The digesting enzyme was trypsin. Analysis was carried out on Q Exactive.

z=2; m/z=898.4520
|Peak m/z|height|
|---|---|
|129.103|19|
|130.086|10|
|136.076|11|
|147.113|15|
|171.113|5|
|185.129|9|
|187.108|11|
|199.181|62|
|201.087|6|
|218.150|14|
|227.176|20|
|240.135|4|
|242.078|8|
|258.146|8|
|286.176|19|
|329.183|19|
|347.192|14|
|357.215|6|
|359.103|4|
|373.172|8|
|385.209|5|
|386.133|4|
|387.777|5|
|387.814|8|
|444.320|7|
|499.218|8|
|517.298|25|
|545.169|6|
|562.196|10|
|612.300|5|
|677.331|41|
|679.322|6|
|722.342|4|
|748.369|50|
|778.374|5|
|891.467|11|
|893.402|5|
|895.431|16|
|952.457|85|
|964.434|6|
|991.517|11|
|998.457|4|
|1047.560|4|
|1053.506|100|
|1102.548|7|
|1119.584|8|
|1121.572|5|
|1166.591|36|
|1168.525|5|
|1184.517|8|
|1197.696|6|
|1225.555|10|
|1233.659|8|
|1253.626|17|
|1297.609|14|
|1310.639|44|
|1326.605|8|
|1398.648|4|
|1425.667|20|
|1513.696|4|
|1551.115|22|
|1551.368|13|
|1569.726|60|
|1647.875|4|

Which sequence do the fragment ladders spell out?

The precursor is at m/z 898.4520, its charge is 2+, and its neutral mass is 1794.889 Da.

y ladder from the C-terminus, baseline water + proton = 19.018:
y1 147.113: +128.095 = K
y2 218.150: +71.037 = A
y3 347.192: +129.042 = E
y5 517.298: +170.106 = maybe A + V, or G + L/I; order not shown
y6 677.331: +160.033 = C(+57.02)
y7 748.369: +71.038 = A
y8 895.431: +147.062 = F
y9 952.457: +57.026 = G
y10 1053.506: +101.049 = T
y11 1166.591: +113.085 = L/I
y12 1253.626: +87.035 = S
y13 1310.639: +57.013 = G
y14 1425.667: +115.028 = D
y16 1569.726: +144.059 = maybe G + S; order not shown
Going from the last y ion to the whole peptide (MH+): 226.17 = maybe L/I + L/I

Sequence with mass gaps: <gap 226.17><gap 144.059>DGSLTGFAC[Carbamidomethyl]<gap 170.106>EAK. L stands for leucine or isoleucine, which have the same mass.

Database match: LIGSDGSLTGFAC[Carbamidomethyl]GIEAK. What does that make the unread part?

- LI: calculated 226.168, observed 226.17
- GS: calculated 144.053, observed 144.059
- GI: calculated 170.106, observed 170.106
Its calculated mass is 1794.882 Da, and the precursor gives 1794.889.

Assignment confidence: high
Marked peaks: {"147.11": "y1", "218.15": "y2", "347.19": "y3", "517.30": "y5", "677.33": "y6", "748.37": "y7", "895.43": "y8", "952.46": "y9", "1053.51": "y10", "1166.59": "y11", "1253.63": "y12", "1310.64": "y13", "1425.67": "y14", "1569.73": "y16", "227.18": "b2", "129.10": "y1-H2O", "130.09": "y1-NH3", "329.18": "y3-H2O", "612.30": "b7-H2O", "199.18": "a2", "171.11": "internal IG", "201.09": "internal EA", "240.14": "internal IGS-H2O", "258.15": "internal IGS", "373.17": "internal IGSD"}